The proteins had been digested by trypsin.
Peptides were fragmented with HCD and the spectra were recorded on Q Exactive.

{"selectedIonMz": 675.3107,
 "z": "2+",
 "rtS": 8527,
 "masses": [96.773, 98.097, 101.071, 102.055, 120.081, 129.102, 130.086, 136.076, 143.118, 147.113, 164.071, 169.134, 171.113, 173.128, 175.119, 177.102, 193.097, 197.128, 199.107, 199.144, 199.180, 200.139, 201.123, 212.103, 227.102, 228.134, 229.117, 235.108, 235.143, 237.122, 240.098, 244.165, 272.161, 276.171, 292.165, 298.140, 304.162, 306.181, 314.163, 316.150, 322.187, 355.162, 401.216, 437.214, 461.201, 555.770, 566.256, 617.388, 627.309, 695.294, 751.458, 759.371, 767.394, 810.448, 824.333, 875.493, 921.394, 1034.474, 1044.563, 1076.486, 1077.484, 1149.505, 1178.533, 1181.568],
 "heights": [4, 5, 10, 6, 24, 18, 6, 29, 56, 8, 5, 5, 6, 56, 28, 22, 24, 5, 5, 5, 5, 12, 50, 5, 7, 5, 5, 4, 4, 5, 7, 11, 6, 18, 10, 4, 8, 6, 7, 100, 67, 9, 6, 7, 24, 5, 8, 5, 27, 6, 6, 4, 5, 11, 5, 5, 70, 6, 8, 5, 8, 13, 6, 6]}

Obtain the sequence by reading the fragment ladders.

Precursor m/z = 675.3107, charge = 2+, neutral mass = 1348.607 Da.

y series, C-terminal end first, starting from the mass of water plus a proton (19.018):
y1 175.119: +156.101 = R
y2 322.187: +147.068 = F
y3 437.214: +115.027 = perhaps D
y4 566.256: +129.042 = E
y5 695.294: +129.038 = E
y7 921.394: +226.100 = a gap (could be E + P, in either order)
y8 1034.474: +113.080 = L/I
y9 1149.505: +115.031 = D
MH+ exceeds the last y ion by 200.11, corresponding to a gap (could be L/I + S, or T + V, in either order)

The b series is read from the N-terminus and starts from a proton (1.007):
b2 201.123: +200.116 = a gap (could be L/I + S, or T + V, in either order)
b3 316.150: +115.027 = D

These steps get as far as <gap 200.116>DL<gap 226.100>EE<gap 115.027>FR, leaving the gaps open. L stands for leucine or isoleucine, which have the same mass.

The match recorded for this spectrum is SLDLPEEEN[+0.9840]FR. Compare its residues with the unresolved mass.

- SL: calculated 200.116, observed 200.116
- PE: calculated 226.095, observed 226.100
- N[+0.9840]: calculated 115.027, observed 115.027
Its calculated mass is 1348.615 Da, and the precursor gives 1348.607.

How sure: 0.90
Peak assignments: y1 at 175.119 | y2 at 322.187 | y3 at 437.214 | y4 at 566.256 | y5 at 695.294 | y7 at 921.394 | y7^2 at 461.201 | y8 at 1034.474 | y9 at 1149.505 | b2 at 201.123 | b3 at 316.150 | b3-H2O at 298.140 | a2 at 173.128 | PE-CO internal at 199.107 | PE internal at 227.102 | LD internal at 229.117 | imm. E at 102.055 | imm. F at 120.081